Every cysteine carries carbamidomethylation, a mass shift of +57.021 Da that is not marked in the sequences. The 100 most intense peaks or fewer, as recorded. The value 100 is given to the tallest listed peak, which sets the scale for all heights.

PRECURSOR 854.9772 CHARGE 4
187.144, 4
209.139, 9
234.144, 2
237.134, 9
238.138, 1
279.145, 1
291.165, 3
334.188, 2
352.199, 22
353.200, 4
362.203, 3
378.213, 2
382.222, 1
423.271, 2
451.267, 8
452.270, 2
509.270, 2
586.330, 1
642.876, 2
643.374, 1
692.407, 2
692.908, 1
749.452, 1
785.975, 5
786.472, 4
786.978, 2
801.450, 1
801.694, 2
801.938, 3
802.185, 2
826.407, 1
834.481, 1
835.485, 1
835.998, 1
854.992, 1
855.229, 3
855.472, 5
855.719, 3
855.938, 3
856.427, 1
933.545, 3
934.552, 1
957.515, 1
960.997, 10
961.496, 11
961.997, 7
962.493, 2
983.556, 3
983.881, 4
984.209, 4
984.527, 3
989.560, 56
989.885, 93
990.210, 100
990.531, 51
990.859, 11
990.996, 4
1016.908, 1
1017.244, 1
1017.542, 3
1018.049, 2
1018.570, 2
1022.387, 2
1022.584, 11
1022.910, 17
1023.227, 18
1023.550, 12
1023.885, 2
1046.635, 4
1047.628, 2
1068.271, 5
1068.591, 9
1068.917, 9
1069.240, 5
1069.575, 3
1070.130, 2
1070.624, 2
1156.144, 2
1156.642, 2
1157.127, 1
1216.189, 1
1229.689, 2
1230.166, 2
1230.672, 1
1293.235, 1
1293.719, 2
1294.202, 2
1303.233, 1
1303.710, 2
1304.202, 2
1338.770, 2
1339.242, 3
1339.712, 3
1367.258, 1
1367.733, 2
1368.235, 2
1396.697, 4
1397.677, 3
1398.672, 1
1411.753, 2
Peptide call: TIHVPAGRPIELVIPITGRPPPTASW[Trp->Kynurenin]FFAGSK
Est. probability: 35%
Neutral mass: 3415.880 Da
Fragment assignments: {"234.144": "y_2", "291.165": "y_3", "362.203": "y_4", "509.270": "y_5", "1396.697": "y_13", "960.997": "y_18^2", "1017.542": "y_19^2", "1293.235": "y_24^2", "989.560": "y_28^3", "1022.584": "y_29^3", "1068.271": "y_30^3", "352.199": "b_3", "451.267": "b_4", "586.330": "b_11^2", "642.876": "b_12^2", "692.407": "b_13^2", "334.188": "b_3-H2O", "187.144": "a_2", "423.271": "a_4", "209.139": "internal HV-CO", "237.134": "internal HV", "382.222": "internal PAGR", "238.138": "internal HV isotope", "353.200": "b_3 isotope", "452.270": "b_4 isotope", "643.374": "b_12^2 isotope", "692.908": "b_13^2 isotope", "961.496": "y_18^2 isotope", "961.997": "y_18^2 2nd isotope", "962.493": "y_18^2 3rd isotope", "1018.049": "y_19^2 isotope", "1022.910": "y_29^3 isotope"}

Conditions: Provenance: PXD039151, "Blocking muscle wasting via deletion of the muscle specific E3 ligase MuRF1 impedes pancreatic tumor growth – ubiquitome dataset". The sample derives from Mus musculus. The sample: material: tibialis anterior muscle (pooled); extract: diGly (K-ε-GG) ubiquitin remnant peptide enrichment. Peptides were produced with trypsin as the protease. The measurements used Orbitrap Fusion Lumos as the mass spectrometer and HCD for fragmentation.